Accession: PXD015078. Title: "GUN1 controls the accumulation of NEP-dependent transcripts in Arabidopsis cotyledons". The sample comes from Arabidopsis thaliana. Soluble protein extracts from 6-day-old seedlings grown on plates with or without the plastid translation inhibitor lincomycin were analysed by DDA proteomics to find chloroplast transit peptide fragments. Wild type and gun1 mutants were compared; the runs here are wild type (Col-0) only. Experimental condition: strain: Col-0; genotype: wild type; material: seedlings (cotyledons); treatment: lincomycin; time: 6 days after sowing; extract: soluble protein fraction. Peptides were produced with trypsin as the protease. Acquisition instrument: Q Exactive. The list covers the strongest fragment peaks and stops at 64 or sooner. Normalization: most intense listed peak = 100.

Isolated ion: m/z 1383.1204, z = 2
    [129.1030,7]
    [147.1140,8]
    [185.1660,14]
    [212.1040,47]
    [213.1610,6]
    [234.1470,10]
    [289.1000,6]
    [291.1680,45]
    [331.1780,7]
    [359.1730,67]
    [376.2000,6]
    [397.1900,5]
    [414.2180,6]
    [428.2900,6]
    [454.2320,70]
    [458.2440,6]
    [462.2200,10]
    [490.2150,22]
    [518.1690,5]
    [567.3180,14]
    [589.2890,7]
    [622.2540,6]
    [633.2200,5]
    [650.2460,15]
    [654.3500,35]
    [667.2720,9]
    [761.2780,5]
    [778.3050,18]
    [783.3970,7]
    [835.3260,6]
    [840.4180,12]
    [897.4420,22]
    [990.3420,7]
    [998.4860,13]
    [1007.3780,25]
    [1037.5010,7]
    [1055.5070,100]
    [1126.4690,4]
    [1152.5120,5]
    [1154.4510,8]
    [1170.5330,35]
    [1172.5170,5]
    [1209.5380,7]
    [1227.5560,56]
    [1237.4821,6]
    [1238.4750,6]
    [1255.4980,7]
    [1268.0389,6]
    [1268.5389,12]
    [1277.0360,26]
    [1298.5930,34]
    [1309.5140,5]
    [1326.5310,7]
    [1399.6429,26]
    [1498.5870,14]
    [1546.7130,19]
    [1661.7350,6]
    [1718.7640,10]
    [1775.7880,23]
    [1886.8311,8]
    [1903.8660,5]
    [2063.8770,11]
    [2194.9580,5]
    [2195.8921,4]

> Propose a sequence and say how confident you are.
1. VIPNFMC[Carbamidomethyl]QGGDFTAGN[Deamidated]GTGGESIYGSK, secure

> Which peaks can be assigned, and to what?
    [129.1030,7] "y1-H2O"
    [147.1140,8] "y1"
    [185.1660,14] "a2"
    [212.1040,47] "internal-PN"
    [213.1610,6] "b2"
    [234.1470,10] "y2"
    [289.1000,6] "internal-C[Carbamidomethyl]Q"
    [291.1680,45] "y3"
    [331.1780,7] "none"
    [359.1730,67] "internal-PNF"
    [376.2000,6] "none"
    [397.1900,5] "none"
    [414.2180,6] "none"
    [428.2900,6] "none"
    [454.2320,70] "y4"
    [458.2440,6] "none"
    [462.2200,10] "none"
    [490.2150,22] "internal-PNFM"
    [518.1690,5] "none"
    [567.3180,14] "y5"
    [589.2890,7] "none"
    [622.2540,6] "none"
    [633.2200,5] "none"
    [650.2460,15] "internal-PNFMC[Carbamidomethyl]"
    [654.3500,35] "y6"
    [667.2720,9] "none"
    [761.2780,5] "none"
    [778.3050,18] "internal-PNFMC[Carbamidomethyl]Q"
    [783.3970,7] "y7"
    [835.3260,6] "none"
    [840.4180,12] "y8"
    [897.4420,22] "y9"
    [990.3420,7] "none"
    [998.4860,13] "y10"
    [1007.3780,25] "none"
    [1037.5010,7] "y11-H2O"
    [1055.5070,100] "y11"
    [1126.4690,4] "none"
    [1152.5120,5] "none"
    [1154.4510,8] "none"
    [1170.5330,35] "y12"
    [1172.5170,5] "none"
    [1209.5380,7] "y13-H2O"
    [1227.5560,56] "y13"
    [1237.4821,6] "none"
    [1238.4750,6] "none"
    [1255.4980,7] "none"
    [1268.0389,6] "y25-H2O++"
    [1268.5389,12] "y25-NH3++"
    [1277.0360,26] "y25++"
    [1298.5930,34] "y14"
    [1309.5140,5] "none"
    [1326.5310,7] "none"
    [1399.6429,26] "y15"
    [1498.5870,14] "none"
    [1546.7130,19] "y16"
    [1661.7350,6] "y17"
    [1718.7640,10] "y18"
    [1775.7880,23] "y19"
    [1886.8311,8] "y20-NH3"
    [1903.8660,5] "none"
    [2063.8770,11] "y21"
    [2194.9580,5] "none"
    [2195.8921,4] "none"

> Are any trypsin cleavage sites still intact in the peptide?
Missed sites: 0.

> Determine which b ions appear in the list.
b2.